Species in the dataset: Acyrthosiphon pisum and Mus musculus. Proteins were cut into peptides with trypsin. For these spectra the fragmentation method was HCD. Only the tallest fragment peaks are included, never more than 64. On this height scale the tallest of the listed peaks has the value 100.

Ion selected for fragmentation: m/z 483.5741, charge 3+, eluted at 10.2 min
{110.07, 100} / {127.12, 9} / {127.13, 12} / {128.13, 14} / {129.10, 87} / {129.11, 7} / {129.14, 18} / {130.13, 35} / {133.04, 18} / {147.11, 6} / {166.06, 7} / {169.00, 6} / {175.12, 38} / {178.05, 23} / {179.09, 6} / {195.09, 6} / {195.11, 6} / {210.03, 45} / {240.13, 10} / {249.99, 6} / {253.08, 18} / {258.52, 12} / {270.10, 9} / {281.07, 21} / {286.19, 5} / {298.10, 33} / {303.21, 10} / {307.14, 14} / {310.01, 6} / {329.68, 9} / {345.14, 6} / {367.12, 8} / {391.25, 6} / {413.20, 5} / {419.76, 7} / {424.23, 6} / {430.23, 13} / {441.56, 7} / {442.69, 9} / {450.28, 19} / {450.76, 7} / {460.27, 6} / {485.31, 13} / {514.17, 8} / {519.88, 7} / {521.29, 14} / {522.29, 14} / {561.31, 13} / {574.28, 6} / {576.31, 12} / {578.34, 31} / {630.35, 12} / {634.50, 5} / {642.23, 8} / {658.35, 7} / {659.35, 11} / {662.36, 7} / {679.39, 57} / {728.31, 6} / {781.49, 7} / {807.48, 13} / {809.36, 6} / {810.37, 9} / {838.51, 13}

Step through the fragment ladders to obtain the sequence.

The 3+ precursor ion, m/z 483.5741, has neutral mass 1447.700 Da.

y ladder, read from the C-terminal end, beginning with water plus a proton (19.018):
y1 175.12: +156.10 = R
y2 303.21: +128.09 = K
y3 450.28: +147.07 = F
y4 578.34: +128.06 = Q
y5 679.39: +101.05 = T
y6 807.48: +128.09 = K
Delta (MH+ - last y): 641.23 = a gap that this step does not resolve

Take a proton (1.007) as the start and read the b series from the N-terminus:
b2 298.10: +297.09 = a gap that could be C(+57.02) + H
b4 514.17: +216.07 = a gap that could be D + T, or E + S
b5 642.23: +128.06 = Q

From these steps alone: <gap 297.09><gap 216.07>QKTQFKR.

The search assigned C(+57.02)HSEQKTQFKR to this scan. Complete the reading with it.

297.09 = C(+57.02)H (calculated 297.090)
216.07 = SE (calculated 216.075)
The peptide's calculated mass is 1447.699 Da.

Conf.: 99%
Peak assignments: 110.07 imm H; 133.04 a1; 175.12 y1; 270.10 a2; 286.19 y2-NH3; 298.10 b2; 303.21 y2; 345.14 int(SEQ); 367.12 b3-H2O; 430.23 y10^3+; 450.28 y3; 514.17 b4; 561.31 y4-NH3; 576.31 y9^2+; 578.34 y4; 642.23 b5; 662.36 y5-NH3; 679.39 y5; 807.48 y6